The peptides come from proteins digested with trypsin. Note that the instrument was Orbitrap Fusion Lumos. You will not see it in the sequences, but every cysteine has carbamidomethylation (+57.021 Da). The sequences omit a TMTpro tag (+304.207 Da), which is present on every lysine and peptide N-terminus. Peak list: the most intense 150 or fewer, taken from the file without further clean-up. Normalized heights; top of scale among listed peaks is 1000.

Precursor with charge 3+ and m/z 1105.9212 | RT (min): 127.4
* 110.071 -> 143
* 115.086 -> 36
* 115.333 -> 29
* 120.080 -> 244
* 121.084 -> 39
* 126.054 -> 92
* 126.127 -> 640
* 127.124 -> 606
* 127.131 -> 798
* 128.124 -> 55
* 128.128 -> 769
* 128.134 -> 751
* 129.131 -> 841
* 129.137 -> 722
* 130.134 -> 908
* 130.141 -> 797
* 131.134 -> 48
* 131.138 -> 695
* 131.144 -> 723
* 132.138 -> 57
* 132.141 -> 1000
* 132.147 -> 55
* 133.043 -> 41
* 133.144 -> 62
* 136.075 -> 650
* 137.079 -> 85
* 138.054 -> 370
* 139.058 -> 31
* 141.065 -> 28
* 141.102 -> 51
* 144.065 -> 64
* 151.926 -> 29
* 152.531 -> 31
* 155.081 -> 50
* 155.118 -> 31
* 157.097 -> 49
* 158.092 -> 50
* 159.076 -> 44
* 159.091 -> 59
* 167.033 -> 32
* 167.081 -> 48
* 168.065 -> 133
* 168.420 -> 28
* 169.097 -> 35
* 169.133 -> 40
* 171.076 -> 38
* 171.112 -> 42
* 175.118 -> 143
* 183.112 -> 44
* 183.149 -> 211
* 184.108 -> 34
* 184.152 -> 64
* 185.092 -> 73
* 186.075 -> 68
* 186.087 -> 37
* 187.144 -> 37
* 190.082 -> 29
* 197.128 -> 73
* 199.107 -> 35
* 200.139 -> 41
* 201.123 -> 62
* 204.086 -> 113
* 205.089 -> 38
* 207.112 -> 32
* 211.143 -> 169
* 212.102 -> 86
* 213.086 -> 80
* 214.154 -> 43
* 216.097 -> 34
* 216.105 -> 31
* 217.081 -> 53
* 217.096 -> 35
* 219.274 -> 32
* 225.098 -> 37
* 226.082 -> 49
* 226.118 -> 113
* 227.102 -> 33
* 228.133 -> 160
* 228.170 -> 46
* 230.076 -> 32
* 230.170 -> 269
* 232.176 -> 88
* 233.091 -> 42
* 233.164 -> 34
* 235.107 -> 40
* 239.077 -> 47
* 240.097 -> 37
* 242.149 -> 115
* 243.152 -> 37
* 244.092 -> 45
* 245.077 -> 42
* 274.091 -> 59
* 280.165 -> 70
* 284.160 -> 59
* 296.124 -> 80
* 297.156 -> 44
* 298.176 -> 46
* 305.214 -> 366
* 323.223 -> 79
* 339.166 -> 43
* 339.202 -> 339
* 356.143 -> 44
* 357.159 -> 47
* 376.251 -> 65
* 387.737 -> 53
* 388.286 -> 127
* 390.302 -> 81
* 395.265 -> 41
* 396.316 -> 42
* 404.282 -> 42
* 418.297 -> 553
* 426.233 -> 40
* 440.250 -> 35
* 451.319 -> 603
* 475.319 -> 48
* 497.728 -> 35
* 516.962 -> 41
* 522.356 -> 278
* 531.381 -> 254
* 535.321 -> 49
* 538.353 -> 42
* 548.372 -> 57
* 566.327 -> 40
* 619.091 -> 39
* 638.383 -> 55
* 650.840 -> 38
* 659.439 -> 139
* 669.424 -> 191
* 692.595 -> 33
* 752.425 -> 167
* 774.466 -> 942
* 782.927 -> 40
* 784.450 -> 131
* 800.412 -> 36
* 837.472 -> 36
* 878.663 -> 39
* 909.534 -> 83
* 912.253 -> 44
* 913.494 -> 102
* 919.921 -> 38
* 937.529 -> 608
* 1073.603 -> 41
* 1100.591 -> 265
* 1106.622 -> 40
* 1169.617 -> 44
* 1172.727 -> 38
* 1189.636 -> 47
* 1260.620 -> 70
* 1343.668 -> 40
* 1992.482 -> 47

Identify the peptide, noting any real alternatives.
IIQDYYCTLSPLQVQLYEDFAK
Estimated confidence: 0.99

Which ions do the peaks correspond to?
451.319 y1, 522.356 y2, 669.424 y3, 784.450 y4, 913.494 y5, 1189.636 y7, 418.297 b1, 531.381 b2, 659.439 b3, 774.466 b4, 937.529 b5, 1100.591 b6, 1260.620 b7, 650.840 y8-NH3^2+, 1343.668 b8-H2O, 390.302 a1, 909.534 a5, 157.097 internal SP-CO, 167.081 internal SP-H2O, 183.112 internal LS-H2O, 183.149 internal PL-CO, 185.092 internal SP, 200.139 internal QV-CO, 201.123 internal LS, 211.143 internal PL, 214.154 internal IQ-CO, 216.097 internal QD-CO, 217.081 internal ED-CO, 228.133 internal QV, 242.149 internal IQ, 244.092 internal QD, 245.077 internal ED, 280.165 internal LSP-H2O, 298.176 internal LSP, 339.202 internal PLQ, 426.233 internal SPLQ, 566.327 internal PLQVQ, 120.080 imm. F, 133.043 imm. C(cam), 136.075 imm. Y, 305.214 tag ion, 126.127 reporter ion, 127.124 reporter ion, 127.131 reporter ion, 128.124 reporter ion, 128.128 reporter ion, 128.134 reporter ion, 129.131 reporter ion, 129.137 reporter ion, 130.134 reporter ion, 130.141 reporter ion, 131.134 reporter ion, 131.138 reporter ion, 131.144 reporter ion, 132.138 reporter ion, 132.141 reporter ion, 132.147 reporter ion, 133.144 reporter ion, 121.084 imm. F isotope, 137.079 imm. Y isotope, 184.152 internal PL-CO isotope, 243.152 internal IQ isotope

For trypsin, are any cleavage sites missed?
No site was missed.